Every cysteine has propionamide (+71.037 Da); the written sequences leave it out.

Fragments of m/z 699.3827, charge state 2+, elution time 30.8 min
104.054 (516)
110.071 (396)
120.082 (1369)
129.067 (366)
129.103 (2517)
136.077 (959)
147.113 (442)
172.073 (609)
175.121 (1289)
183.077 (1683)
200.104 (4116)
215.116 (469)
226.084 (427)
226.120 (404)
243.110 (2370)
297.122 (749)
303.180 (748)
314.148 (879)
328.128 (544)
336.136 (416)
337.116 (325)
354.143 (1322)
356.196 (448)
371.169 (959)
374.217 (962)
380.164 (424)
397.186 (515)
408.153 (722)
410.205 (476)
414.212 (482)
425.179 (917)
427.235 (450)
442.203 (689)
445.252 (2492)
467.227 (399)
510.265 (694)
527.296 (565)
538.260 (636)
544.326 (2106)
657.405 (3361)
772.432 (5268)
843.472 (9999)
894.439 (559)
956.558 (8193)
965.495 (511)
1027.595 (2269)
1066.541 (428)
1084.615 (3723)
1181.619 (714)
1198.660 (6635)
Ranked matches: {"AQNGALADLVAAGAR": "confident"}
Modified residues: none; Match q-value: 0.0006; Stretches of unproven order: A1-Q2, G13-A14
Peak annotations: 129.067 is internal GA | 172.073 is internal NG | 175.121 is y1 | 183.077 is b2-NH3 | 200.104 is b2 | 215.116 is internal QN-CO | 243.110 is internal QN | 297.122 is b3-NH3 | 303.180 is y3 | 314.148 is b3 | 354.143 is b4-NH3 | 356.196 is internal NGAL | 371.169 is b4 | 374.217 is y4 | 414.212 is a5 | 425.179 is b5-NH3 | 442.203 is b5 | 445.252 is y5 | 527.296 is y6-NH3 | 538.260 is b6-NH3 | 544.326 is y6 | 657.405 is y7 | 772.432 is y8 | 843.472 is y9 | 956.558 is y10 | 1027.595 is y11 | 1084.615 is y12 | 1181.619 is y13-NH3 | 1198.660 is y13

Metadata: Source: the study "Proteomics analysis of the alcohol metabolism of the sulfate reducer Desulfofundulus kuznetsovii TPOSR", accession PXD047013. The origin of the sample is Desulfofundulus sp. TPOSR. The sample: strain: TPOSR (DSM 110707); genome: GCF_011393055.1; material: cells; treatment: lactate (20 mM) as electron donor; time: mid-exponential phase. Digestion enzyme: trypsin. The fragmentation method was HCD, and the measurements were made on Orbitrap Exploris 480.